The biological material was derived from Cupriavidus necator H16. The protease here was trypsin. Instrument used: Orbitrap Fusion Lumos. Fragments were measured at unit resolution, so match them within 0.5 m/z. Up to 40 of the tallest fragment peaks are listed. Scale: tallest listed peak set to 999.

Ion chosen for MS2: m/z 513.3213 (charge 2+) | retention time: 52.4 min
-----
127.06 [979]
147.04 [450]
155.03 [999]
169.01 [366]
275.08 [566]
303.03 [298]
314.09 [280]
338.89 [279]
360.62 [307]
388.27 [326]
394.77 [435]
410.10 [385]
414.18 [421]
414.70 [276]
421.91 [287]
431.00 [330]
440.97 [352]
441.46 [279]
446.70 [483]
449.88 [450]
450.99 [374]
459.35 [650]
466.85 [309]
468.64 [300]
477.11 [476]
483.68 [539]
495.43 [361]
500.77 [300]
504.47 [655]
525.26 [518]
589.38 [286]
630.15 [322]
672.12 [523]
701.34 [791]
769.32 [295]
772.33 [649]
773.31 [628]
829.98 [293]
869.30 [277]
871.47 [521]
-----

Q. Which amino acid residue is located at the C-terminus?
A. Lysine (K)

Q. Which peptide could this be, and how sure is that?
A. GPVAIEAIKK (confidence 99%)

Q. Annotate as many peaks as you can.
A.
- a2, 127.06
- y1, 147.04
- b2, 155.03
- y2, 275.08
- y3, 388.27
- y4, 459.35
- precursor-18^2, 504.47
- y6, 701.34
- y7, 772.33
- y8, 871.47

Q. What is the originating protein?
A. Fumarate hydratase class I (fumA, Q0K8Q6), residues 421 to 430.

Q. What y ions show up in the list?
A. y1, y2, y3, y4, y6, y7 and y8.